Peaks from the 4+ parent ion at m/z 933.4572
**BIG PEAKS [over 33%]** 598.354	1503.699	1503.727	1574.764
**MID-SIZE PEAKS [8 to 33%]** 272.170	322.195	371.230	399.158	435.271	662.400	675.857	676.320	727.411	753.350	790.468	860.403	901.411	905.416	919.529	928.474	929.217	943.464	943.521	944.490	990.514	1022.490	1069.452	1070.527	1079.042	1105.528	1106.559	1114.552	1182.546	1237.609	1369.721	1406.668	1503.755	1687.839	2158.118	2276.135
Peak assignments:
322.195	y2 +FR
435.271	y3 +I
662.400	y5 +NI
790.468	y6 +Q
1406.668	y12
1503.699	y13 +P
1574.764	y14 +A
1687.839	y15 +L
944.490	y17++ +SL
371.230	b4
598.354	b6 +QV
727.411	b7 +E
943.464	b9 +TD
1237.609	b12-H2O
929.217	prec-NH3++++
Putative IDs:
#1 SALVQVETDPQSLSDDGTSLLAPGEDGEEQNIIFR, probability 90%
Cleavages seen: 13 of 34 | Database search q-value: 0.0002 | Measured neutral mass: 3729.800 Da | Residues the ladder does not order: S1-V4, Q5-V6, T8-D9, P10-T18, S19-L20, G24-E29, N31-I32, F34-R35

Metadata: Biological source: Mus musculus. PFA-fixed, EDTA-decalcified cryosections, laser microdissection; SDS extraction, in-gel trypsin digestion; nanoLC C18 40-min gradient on TripleTOF 5600+, data-dependent acquisition, triplicate injections; Mascot search, spectral counting. The proteins were cleaved with trypsin. Instrument | TripleTOF 5600.